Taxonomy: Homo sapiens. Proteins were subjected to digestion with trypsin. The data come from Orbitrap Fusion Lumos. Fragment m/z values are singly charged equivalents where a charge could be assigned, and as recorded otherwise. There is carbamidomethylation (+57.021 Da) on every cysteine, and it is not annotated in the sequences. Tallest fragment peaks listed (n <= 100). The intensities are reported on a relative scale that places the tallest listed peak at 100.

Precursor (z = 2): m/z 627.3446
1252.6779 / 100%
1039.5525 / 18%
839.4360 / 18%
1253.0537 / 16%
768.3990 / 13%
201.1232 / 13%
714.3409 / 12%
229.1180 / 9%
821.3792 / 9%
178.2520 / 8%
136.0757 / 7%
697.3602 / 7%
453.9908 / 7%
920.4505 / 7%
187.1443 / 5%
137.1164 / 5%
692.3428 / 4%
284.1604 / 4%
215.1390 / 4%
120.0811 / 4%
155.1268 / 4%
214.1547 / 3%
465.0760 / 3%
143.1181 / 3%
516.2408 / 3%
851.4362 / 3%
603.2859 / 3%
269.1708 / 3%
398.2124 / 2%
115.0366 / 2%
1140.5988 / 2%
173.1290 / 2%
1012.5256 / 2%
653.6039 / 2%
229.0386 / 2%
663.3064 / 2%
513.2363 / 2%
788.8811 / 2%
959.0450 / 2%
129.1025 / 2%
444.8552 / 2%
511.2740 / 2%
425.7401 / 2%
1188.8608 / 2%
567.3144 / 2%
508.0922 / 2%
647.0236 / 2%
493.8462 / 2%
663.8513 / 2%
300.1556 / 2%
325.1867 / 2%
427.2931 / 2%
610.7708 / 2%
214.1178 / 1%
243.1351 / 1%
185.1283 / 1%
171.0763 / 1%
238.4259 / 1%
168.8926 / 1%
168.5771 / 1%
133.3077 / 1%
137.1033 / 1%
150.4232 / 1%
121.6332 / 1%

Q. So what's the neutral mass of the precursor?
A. Result 1252.675 Da; calc: (m/z − 1.00728) × 2.

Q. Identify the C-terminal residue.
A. Lysine (K).

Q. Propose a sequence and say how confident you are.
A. LTSLAAALDENK[Label:13C(6)15N(2)]
Match confidence: 0.99
Could also be: none in contention

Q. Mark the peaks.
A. 1039.5525 = y10 | 839.4360 = y8 | 768.3990 = y7 | 697.3602 = y6 | 187.1443 = a2 | 137.1164 = y1-H2O | 284.1604 = b3-H2O | 215.1390 = b2 | 155.1268 = y1 | 269.1708 = y2 | 398.2124 = y3 | 1140.5988 = y11 | 513.2363 = y4 | 511.2740 = y10-H2O(2+) | 300.1556 = internal ALD | 214.1178 = internal AAA